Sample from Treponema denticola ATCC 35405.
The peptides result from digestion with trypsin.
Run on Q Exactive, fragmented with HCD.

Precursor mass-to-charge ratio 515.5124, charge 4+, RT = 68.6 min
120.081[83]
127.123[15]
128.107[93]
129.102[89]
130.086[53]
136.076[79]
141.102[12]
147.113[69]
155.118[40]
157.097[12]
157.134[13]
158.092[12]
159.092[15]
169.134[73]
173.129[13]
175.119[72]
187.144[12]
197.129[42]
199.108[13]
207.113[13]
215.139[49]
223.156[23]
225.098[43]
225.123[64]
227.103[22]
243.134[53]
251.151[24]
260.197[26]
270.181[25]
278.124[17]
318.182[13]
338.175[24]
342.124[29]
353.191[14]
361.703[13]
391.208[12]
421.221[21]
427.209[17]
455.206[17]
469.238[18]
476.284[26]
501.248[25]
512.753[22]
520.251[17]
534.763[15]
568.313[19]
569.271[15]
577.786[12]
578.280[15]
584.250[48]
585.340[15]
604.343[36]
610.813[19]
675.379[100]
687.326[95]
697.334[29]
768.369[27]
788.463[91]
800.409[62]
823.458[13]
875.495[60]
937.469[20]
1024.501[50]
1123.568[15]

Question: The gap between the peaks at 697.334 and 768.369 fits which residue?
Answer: A difference of 71.035 is observed; it matches alanine (A), residue mass 71.037.

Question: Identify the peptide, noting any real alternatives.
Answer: M[Oxidation]GHIELAAPVSHIWYYR
ID confidence: 99%

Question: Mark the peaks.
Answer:
mz,ion
136.08,imm Y
158.09,y1-NH3
159.09,imm W
175.12,y1
278.12,b3-CH4SO
342.12,b3
391.21,b4-CH4SO
421.22,int. PVSH
455.21,b4
469.24,y6^2
501.25,y3
512.75,y7^2
520.25,b5-CH4SO
584.25,b5
610.81,y9^2
687.33,y4
697.33,b6
768.37,b7
800.41,y5
937.47,y6
1024.50,y7
1123.57,y8

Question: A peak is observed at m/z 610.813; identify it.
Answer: m/z 610.813 is y9^2: the last 9 residues (PVSHIWYYR), charge 2+.